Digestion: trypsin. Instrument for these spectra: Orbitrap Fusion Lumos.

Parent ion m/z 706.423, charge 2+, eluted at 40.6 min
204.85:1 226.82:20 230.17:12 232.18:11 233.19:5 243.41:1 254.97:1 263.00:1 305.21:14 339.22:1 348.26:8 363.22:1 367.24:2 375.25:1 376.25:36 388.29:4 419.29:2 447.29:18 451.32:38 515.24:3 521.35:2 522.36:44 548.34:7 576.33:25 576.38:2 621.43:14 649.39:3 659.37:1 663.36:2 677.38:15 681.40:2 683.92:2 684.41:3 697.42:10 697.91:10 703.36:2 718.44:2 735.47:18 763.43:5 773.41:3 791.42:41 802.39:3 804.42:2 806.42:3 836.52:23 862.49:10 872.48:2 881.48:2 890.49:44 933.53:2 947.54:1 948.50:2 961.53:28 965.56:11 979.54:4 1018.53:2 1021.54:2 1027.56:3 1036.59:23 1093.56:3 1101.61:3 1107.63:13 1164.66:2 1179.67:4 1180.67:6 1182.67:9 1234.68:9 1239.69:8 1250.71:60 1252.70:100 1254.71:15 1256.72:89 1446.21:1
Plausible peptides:
* [+304.2071]-AAETNVAK[+304.2071] - 99%
Mods: a TMTpro tag on the N-terminus and a TMTpro tag on K8
Formula: C49[13C]14H108N12[15N]4O19
Matched intensity: 52%
Observed mass: 1410.831 Da
Matched peaks:
mz,ion
890.49,b6
522.36,y2
791.42,b5
451.32,y1
376.25,b1
961.53,b7
576.33,b3
836.52,y5
1036.59,y7
447.29,b2
735.47,y4
677.38,b4
305.21,cleaved tag
621.43,y3
965.56,y6
697.42,p-18(2+)
862.49,a6
697.91,p-17(2+)
348.26,a1
548.34,a3
763.43,a5
773.41,b5-18
649.39,a4
718.44,y4-17
872.48,b6-18
933.53,a7
419.29,a2
659.37,b4-18
947.54,y6-18